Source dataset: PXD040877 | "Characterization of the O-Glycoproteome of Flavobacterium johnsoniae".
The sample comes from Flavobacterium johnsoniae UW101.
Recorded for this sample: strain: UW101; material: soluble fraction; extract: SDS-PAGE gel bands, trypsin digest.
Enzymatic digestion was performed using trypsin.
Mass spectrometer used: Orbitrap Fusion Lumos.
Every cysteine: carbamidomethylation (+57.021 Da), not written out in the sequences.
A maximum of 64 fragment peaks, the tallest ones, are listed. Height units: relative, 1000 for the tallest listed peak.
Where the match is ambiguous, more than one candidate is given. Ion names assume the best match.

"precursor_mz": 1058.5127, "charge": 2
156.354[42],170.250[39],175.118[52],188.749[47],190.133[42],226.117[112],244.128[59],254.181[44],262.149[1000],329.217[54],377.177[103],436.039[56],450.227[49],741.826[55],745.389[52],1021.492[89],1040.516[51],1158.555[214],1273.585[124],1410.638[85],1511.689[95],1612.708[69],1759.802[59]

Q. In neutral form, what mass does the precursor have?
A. 2115.011 Da, from (m/z − 1.00728) × 2.

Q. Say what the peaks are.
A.
- 175.118: y1
- 226.117: b3-H2O
- 244.128: b3
- 745.389: y7
- 1021.492: y9
- 1158.555: y10
- 1273.585: y11
- 1410.638: y12
- 1511.689: y13
- 1759.802: y15

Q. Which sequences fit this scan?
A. GSVIFTTHDHEFAQTVGNR
P(correct): 90%

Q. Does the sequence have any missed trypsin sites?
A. Count: 0.

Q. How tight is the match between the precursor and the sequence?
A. Calculation gives m/z 1058.5140, hence an error of -1.2 ppm.

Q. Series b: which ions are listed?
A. b3.

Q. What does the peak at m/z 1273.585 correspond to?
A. For m/z 1273.585, the assignment is y11: the last 11 residues (DHEFAQTVGNR), charge 1+.